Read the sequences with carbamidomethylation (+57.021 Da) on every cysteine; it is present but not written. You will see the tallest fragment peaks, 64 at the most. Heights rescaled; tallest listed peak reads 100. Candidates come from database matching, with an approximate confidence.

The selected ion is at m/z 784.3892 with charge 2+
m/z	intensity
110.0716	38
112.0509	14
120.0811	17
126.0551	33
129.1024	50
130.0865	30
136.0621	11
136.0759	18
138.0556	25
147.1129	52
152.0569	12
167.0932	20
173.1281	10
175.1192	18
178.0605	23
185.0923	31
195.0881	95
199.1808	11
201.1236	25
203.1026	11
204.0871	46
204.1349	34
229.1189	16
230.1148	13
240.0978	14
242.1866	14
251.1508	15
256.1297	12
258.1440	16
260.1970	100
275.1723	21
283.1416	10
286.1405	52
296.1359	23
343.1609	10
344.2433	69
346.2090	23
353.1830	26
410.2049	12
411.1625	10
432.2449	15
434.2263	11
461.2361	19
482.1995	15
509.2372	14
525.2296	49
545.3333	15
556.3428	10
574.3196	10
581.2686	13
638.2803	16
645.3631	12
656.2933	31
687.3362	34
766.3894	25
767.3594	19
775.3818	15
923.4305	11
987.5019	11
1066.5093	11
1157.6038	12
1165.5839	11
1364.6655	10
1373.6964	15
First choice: GHTDAVNDIAIDAAGK
ID confidence: very high
Mods: none
Theoretical neutral mass: 1566.7638 Da
Error: +0.0 ppm
Explained intensity: 40%
Backbone bonds with an ion: 12 of 15
Protein match: Lissencephaly-1 homolog (lis-1, Q9NDC9)
Location: 146-161
Measured neutral mass: 1566.764 Da
Explained peaks:
110.0716	38	imm(H)
112.0509	14	none
120.0811	17	none
126.0551	33	none
129.1024	50	y1-H2O
130.0865	30	y1-NH3
136.0621	11	none
136.0759	18	none
138.0556	25	none
147.1129	52	y1
152.0569	12	none
167.0932	20	a2
173.1281	10	none
175.1192	18	none
178.0605	23	none
185.0923	31	none
195.0881	95	b2
199.1808	11	none
201.1236	25	none
203.1026	11	none
204.0871	46	none
204.1349	34	y2
229.1189	16	none
230.1148	13	none
240.0978	14	none
242.1866	14	none
251.1508	15	none
256.1297	12	none
258.1440	16	y3-NH3
260.1970	100	none
275.1723	21	y3
283.1416	10	none
286.1405	52	internal DAV
296.1359	23	b3
343.1609	10	internal NDI
344.2433	69	none
346.2090	23	y4
353.1830	26	none
410.2049	12	none
411.1625	10	b4
432.2449	15	none
434.2263	11	none
461.2361	19	y5
482.1995	15	b5
509.2372	14	none
525.2296	49	none
545.3333	15	none
556.3428	10	none
574.3196	10	y6
581.2686	13	b6
638.2803	16	none
645.3631	12	y7
656.2933	31	none
687.3362	34	none
766.3894	25	none
767.3594	19	none
775.3818	15	precursor-H2O++
923.4305	11	b9
987.5019	11	y10
1066.5093	11	none
1157.6038	12	none
1165.5839	11	none
1364.6655	10	none
1373.6964	15	y14

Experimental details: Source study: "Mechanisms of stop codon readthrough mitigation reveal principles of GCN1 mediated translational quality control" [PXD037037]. Organisms in this study: Caenorhabditis elegans and Homo sapiens. Digestion of the proteins employed trypsin. Acquired on Q Exactive HF with HCD.